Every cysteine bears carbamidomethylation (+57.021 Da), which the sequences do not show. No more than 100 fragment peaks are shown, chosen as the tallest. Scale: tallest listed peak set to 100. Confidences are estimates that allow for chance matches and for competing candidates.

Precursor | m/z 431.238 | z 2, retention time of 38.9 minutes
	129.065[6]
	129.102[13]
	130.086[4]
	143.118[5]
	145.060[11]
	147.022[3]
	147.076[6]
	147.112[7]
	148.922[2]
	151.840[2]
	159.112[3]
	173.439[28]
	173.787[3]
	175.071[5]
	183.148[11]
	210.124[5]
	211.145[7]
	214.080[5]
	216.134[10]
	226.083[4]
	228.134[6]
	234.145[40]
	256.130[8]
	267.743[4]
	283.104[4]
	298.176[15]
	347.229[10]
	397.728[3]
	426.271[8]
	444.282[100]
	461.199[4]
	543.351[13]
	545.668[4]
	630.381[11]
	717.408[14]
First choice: GSSSVPLSK
P(correct): 99%
Modified residues: none | Theoretical neutral mass: 860.4603 Da | Backbone bonds with an ion: 7 of 8 | Protein's organism: Mus musculus | Observed mass: 860.461 Da
Labelled peaks:
129.102: y1-H2O
130.086: y1-NH3
145.060: b2
147.076: SS-CO internal
147.112: y1
175.071: SS internal
183.148: PL-CO internal
211.145: PL internal
214.080: b3-H2O
216.134: y2-H2O
234.145: y2
298.176: PLS internal
347.229: y3
426.271: y4-H2O
444.282: y4
543.351: y5
630.381: y6
717.408: y7

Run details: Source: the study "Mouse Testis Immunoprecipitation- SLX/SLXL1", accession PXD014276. The sample was sourced from Mus musculus. The protease used was trypsin. Fragmentation used: HCD.